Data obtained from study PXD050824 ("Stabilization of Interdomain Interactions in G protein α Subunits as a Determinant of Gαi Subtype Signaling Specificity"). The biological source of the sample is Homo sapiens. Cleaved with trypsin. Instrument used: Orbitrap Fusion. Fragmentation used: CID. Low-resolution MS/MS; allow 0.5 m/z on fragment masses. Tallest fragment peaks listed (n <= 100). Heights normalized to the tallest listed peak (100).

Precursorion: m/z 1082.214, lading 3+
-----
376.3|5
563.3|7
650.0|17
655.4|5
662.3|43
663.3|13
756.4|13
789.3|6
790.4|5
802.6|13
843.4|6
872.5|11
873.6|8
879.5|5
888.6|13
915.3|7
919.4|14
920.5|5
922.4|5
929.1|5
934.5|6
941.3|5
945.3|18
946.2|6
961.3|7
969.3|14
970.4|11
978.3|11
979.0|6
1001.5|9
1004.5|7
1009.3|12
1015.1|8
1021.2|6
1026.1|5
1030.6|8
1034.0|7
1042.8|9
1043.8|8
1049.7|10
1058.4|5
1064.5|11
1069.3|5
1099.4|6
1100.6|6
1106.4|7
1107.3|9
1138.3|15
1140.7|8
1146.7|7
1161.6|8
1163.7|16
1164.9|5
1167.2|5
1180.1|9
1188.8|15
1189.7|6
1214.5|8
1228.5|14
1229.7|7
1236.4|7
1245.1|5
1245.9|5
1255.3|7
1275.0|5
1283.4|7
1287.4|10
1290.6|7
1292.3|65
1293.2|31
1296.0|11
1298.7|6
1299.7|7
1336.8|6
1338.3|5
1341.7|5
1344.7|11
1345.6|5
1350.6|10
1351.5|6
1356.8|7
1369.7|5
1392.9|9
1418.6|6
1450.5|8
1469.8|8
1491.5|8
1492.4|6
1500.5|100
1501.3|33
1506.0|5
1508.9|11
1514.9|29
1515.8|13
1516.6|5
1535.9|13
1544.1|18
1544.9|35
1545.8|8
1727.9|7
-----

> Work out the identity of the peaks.
655.4 y5, 756.4 y6, 1099.4 y9, 1356.8 y11, 1469.8 y12, 978.3 y14^2, 1042.8 y15^2, 1107.3 y16^2, 1163.7 y17^2, 1292.3 y20^2, 662.3 b4, 919.4 b7, 1161.6 b9, 1290.6 b10, 1418.6 b11, 888.6 b12^2, 945.3 b13^2, 1009.3 b14^2, 1138.3 b16^2, 1188.8 b17^2, 1245.1 b18^2, 1296.0 b19^2, 1500.5 b22^2, 1535.9 b23^2, 1064.5 b15-18^2, 1491.5 b22-18^2, 1180.1 b17-17^2 or b17-18^2, 1228.5 y10 or y18^2, 663.3 b4+i, 920.5 b7+i

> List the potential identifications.
(+229.16)-STEDGAELEEQK(+229.16)LQEETITFFDAR
Chance of being right: 99%